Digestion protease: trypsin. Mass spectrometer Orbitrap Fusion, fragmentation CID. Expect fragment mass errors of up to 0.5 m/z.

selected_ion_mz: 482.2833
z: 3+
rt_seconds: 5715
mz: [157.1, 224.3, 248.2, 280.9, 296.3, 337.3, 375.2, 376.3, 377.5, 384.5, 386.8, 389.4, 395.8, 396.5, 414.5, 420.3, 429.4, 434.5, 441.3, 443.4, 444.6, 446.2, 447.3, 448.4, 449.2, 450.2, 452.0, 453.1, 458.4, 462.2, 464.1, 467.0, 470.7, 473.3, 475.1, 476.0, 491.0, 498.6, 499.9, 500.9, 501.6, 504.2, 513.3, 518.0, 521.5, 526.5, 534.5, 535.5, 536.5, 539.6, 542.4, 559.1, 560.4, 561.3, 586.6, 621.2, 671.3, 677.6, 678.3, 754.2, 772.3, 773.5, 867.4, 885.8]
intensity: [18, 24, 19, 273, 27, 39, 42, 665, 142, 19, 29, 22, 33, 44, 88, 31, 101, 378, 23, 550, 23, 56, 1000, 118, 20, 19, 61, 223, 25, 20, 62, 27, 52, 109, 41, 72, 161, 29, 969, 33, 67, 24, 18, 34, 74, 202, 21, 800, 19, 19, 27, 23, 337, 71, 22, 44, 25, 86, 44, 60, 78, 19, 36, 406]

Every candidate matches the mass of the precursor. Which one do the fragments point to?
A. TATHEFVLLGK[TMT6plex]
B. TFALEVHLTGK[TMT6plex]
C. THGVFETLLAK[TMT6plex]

Answer: C

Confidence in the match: 0.99
Explained peaks: [(280.9, "y3 2+"), (296.3, "b3"), (376.3, "y1"), (377.5, "y1 isotope"), (386.8, "b7 2+"), (429.4, "y2-H2O"), (434.5, "b8-H2O 2+"), (443.4, "b8 2+"), (447.3, "y2"), (448.4, "y2 isotope"), (491.0, "b9-H2O 2+"), (499.9, "b9 2+"), (535.5, "b10 2+"), (560.4, "y3"), (561.3, "y3 isotope"), (671.3, "b6"), (772.3, "b7")]